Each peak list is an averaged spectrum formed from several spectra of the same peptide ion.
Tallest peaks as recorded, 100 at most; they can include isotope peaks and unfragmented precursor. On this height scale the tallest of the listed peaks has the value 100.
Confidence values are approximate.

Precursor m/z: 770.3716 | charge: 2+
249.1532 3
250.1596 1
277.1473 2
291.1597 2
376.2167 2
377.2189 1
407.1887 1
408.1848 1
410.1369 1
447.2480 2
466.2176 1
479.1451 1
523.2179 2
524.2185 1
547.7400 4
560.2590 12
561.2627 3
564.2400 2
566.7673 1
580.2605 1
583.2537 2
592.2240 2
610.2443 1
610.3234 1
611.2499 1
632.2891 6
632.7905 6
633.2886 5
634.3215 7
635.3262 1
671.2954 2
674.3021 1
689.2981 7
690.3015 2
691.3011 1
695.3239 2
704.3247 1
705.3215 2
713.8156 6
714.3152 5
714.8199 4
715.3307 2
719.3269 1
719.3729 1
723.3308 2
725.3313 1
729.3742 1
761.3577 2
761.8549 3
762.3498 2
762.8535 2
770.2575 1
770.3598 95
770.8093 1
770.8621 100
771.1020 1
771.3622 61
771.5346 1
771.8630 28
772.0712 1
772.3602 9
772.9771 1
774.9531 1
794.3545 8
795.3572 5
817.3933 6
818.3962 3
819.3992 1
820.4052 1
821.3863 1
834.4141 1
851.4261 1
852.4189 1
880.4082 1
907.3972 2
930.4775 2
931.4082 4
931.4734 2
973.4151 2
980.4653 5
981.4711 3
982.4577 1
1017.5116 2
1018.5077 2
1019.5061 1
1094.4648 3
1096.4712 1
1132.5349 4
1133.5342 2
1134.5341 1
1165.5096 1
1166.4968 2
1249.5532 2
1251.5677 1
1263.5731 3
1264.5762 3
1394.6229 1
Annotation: 291.16 is y3, 560.26 is y6, 689.30 is y7, 817.39 is y8, 930.48 is y9, 1017.51 is y10, 1132.53 is y11, 566.77 is y11^2, 1263.57 is y12, 632.29 is y12^2, 713.82 is y13^2, 277.15 is b2, 408.18 is b3, 523.22 is b4, 610.24 is b5, 723.33 is b6, 851.43 is b7, 980.47 is b8, 1249.55 is b11, 671.30 is y7-H2O, 592.22 is b5-H2O, 705.32 is b6-H2O, 834.41 is b7-NH3, 249.15 is a2, 695.32 is a6, 761.36 is precursor-H2O^2, 761.85 is precursor-NH3^2, 770.36 is precursor^2, 410.14 is int. YMD, 250.16 is a2+i, 524.22 is b4+i, 561.26 is y6+i, 611.25 is b5+i, 632.79 is y12^2+i, 633.29 is y12^2+2i, 690.30 is y7+i, 691.30 is y7+2i, 714.32 is y13^2+i, 714.82 is y13^2+2i, 715.33 is y13^2+3i, 762.35 is precursor-NH3^2+i, 762.85 is precursor-NH3^2+2i, 770.86 is precursor^2+i, 771.36 is precursor^2+2i, 771.86 is precursor^2+3i, 818.40 is y8+i, 819.40 is y8+2i, 820.41 is y8+3i, 931.47 is y9+i, 981.47 is b8+i, 1018.51 is y10+i, 1019.51 is y10+2i, 1133.53 is y11+i, 1134.53 is y11+2i, 1264.58 is y12+i
ID: LYMDSLKEPGDSGK (confidence 99%)
Mods: none
Calculated mass: 1538.7287 Da
Share of listed intensity explained: 85%
Cleavages seen: 9 of 13

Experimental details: Source species: Zea mays. Which fragmentation method? CID.